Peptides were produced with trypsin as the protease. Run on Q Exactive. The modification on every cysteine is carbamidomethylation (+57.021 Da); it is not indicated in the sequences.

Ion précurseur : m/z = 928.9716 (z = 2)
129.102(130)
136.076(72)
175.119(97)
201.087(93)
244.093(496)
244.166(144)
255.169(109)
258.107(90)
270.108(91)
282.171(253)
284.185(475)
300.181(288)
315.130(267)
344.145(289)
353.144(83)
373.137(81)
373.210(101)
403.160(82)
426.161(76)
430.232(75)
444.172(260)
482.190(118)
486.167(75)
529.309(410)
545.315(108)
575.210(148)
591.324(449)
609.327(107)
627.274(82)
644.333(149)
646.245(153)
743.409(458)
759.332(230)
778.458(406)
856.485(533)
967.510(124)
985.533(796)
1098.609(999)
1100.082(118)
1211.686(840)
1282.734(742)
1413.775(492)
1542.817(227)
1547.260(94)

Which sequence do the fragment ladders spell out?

Taking the precursor at m/z 928.9716 with its charge of 2+, we get a neutral mass of 1855.929 Da.

y ladder, starting at 19.018 for water plus a proton, read from the C-terminus:
y? 373.210: +354.192 = an unresolved gap
y? 529.309: +156.099 = R
y? 644.333: +115.024 = D
y? 743.409: +99.076 = V
y? 856.485: +113.076 = L/I
y? 985.533: +129.048 = E
y? 1098.609: +113.076 = L/I
y? 1211.686: +113.077 = L/I
y? 1282.734: +71.048 = A
y? 1413.775: +131.041 = M
y? 1542.817: +129.042 = E
Taking the last y ion from MH+ leaves 314.12 = maybe Q + W; order not shown

Reading the b ions from the N-terminus, with a proton (1.007) as the start:
b? 244.093: +243.086 = maybe D + Q, or E + N, or G + W; order not shown
b? 315.130: +71.037 = A
b? 444.172: +129.042 = E
b? 575.210: +131.038 = M
b? 646.245: +71.035 = A
b? 759.332: +113.087 = L/I

So far the sequence reads (243.086 Da)AEMALLELVDR(354.192 Da), with masses in place of the unread parts. Read L as L or I.

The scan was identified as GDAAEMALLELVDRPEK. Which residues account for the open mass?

GDA accounts for the 243.086 gap (calc. 243.086).
PEK accounts for the 354.192 gap (calc. 354.190).
Total: 1855.935 Da calculated, 1855.929 Da from the precursor.

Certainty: almost certain
Marked peaks:
1098.609  y9+
1211.686  y10+
985.533  y8+
1282.734  y11+
856.485  y7+
244.093  b3+
1413.775  y12+
743.409  y6+
529.309  y4+
315.130  b4+
444.172  b5+
759.332  b8+
1542.817  y13+
646.245  b7+
644.333  y5+
575.210  b6+
129.102  y1-H2O+
967.510  y8-H2O+
373.210  y3+
201.087  AE internal
258.107  DAA internal
403.160  AAEM internal
426.161  b5-H2O+